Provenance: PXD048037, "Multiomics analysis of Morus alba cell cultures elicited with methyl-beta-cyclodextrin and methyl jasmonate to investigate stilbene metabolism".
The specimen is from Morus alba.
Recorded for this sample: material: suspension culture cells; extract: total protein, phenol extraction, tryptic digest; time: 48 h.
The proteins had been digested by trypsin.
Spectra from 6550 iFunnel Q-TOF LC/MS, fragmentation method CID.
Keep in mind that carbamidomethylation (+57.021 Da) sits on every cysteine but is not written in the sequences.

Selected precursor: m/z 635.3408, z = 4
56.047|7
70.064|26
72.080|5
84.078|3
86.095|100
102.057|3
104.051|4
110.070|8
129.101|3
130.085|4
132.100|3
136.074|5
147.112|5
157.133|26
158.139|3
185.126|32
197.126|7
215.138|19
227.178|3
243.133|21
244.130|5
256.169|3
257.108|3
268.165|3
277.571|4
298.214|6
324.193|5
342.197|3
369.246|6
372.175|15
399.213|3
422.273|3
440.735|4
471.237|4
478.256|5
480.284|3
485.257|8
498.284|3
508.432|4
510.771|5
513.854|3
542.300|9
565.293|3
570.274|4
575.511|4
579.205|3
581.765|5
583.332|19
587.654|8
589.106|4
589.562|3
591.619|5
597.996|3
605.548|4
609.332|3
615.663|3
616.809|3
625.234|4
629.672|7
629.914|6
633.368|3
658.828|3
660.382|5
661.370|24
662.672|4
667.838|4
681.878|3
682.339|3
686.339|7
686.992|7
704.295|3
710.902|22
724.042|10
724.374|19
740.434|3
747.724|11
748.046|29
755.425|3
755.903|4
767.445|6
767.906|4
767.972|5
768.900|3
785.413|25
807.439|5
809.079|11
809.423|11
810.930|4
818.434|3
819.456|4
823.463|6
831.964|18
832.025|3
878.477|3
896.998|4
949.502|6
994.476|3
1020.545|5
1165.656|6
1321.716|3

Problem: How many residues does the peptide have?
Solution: Residue count: 25.

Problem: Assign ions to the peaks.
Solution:
147.112 → y1+ +K
422.273 → y3+ +FK
807.439 → y7+
878.477 → y8+ +A
949.502 → y9+ +A
1020.545 → y10+ +A
510.771 → y10++
662.672 → y19+++
686.339 → y20+++ +A
724.042 → y21+++ +L
747.724 → y22+++ +A
785.413 → y23+++ +L
809.079 → y24+++ +A
185.126 → b2+ +LA
298.214 → b3+ +L
369.246 → b4+ +A
129.101 → y1-H2O+
130.085 → y1-NH3+
157.133 → a2+
268.165 → PVA internal
70.064 → Imm-P
72.080 → Imm-V
86.095 → Imm-L/I
104.051 → Imm-M
110.070 → Imm-H
724.374 → y21+++ isotope

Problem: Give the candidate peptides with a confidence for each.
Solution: LALALADEHAVSMPVAAAANEAFKK 99%

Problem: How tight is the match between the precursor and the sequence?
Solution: The m/z should be 635.3401 in theory, so the error is +1.1 ppm.